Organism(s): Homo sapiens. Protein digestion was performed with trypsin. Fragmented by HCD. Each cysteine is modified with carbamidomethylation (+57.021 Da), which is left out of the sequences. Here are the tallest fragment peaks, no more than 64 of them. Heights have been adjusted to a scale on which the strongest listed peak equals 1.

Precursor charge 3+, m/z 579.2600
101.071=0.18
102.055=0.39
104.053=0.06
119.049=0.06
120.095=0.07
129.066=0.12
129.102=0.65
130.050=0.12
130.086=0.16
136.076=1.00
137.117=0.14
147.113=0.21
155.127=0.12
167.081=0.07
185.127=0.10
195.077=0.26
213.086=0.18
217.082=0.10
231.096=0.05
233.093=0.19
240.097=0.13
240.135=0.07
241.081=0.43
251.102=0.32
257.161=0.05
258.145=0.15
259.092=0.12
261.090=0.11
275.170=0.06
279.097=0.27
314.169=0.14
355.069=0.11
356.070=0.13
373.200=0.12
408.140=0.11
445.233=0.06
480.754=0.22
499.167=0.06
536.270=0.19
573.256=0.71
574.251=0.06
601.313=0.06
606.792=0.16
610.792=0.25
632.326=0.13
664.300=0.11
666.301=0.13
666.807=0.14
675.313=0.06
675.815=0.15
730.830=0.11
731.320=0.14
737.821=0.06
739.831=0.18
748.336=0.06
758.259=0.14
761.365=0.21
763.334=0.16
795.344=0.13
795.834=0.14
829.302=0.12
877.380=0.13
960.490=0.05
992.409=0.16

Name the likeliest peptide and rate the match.
QEEEMQ[Deamidated]AKEDELQK [confident, 99%]

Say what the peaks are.
101.07 -> a1+ | 102.06 -> imm(E) | 104.05 -> imm(M) | 129.10 -> y1-H2O+ | 130.09 -> y1-NH3+ | 147.11 -> y1+ | 231.10 -> int EE-CO | 233.09 -> int EM-CO | 240.10 -> b2-H2O+ | 241.08 -> b2-NH3+ | 257.16 -> y2-H2O+ | 258.15 -> y2-NH3+ | 259.09 -> int EE | 261.09 -> int EM | 275.17 -> y2+ | 445.23 -> y7++ | 480.75 -> y8++ | 499.17 -> b4-NH3+ | 536.27 -> y9-H2O++ | 573.26 -> parent-H2O+++ | 610.79 -> y10++ | 632.33 -> y5+ | 666.30 -> y11-H2O++ | 666.81 -> y11-NH3++ | 675.31 -> y11++ | 730.83 -> y12-H2O++ | 739.83 -> y12++ | 758.26 -> b6-H2O+ | 761.37 -> y6+ | 795.34 -> b13++ | 795.83 -> y13-NH3++ | 829.30 -> b7-H2O+ | 960.49 -> y8+

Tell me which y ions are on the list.
y1, y2, y5, y6, y7, y8, y10, y11 and y12.

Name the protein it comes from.
Myosin-11 (MYH11, P35749), residues 850 to 863.